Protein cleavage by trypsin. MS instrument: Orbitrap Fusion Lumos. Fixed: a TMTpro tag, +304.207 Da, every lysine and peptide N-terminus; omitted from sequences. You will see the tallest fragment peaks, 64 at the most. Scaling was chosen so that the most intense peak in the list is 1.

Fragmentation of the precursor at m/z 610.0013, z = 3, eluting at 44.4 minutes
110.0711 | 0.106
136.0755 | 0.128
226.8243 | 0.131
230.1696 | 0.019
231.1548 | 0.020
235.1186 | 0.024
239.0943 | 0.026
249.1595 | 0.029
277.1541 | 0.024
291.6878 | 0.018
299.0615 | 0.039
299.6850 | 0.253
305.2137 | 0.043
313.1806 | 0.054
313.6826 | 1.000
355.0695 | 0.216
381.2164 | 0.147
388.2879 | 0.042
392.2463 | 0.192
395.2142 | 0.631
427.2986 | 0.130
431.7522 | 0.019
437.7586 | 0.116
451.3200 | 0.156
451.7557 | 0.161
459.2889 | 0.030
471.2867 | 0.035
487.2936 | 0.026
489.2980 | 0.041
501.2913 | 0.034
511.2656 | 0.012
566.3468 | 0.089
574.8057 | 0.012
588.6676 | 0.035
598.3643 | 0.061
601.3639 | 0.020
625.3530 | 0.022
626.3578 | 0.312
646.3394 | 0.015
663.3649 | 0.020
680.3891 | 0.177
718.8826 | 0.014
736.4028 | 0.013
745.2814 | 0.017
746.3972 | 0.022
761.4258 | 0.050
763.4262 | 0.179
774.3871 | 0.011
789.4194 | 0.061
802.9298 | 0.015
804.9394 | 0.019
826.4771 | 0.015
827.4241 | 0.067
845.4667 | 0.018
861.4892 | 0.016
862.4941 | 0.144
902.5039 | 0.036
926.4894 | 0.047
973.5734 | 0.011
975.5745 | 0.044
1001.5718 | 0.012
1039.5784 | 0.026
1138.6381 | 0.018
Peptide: SPHYIVM(ox)NDK
Match probability: 0.99
Modifications: oxidation on M7 | Elemental formula: C69[13C]14H132N16[15N]4O23S | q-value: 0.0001
Peak assignments: 451.3200 [y1]; 566.3468 [y2]; 680.3891 [y3]; 827.4241 [y4]; 926.4894 [y5]; 1039.5784 [y6]; 718.8826 [y9++]; 392.2463 [b1]; 489.2980 [b2]; 626.3578 [b3]; 313.6826 [b3++]; 789.4194 [b4]; 395.2142 [b4++]; 902.5039 [b5]; 451.7557 [b5++]; 1001.5718 [b6]; 501.2913 [b6++]; 574.8057 [b7++]; 663.3649 [y3-NH3]; 763.4262 [y4-CH4SO]; 862.4941 [y5-CH4SO]; 975.5745 [y6-CH4SO]; 1138.6381 [y7-CH4SO]; 471.2867 [b2-H2O]; 598.3643 [a3]; 761.4258 [a4]; 973.5734 [a6]; 588.6676 [p-CH4SO+++]; 235.1186 [int(PH)]; 249.1595 [int(YI-CO)]; 277.1541 [int(YI)]; 511.2656 [int(PHYI)]; 110.0711 [H immonium]; 136.0755 [Y immonium]; 305.2137 [tag ion]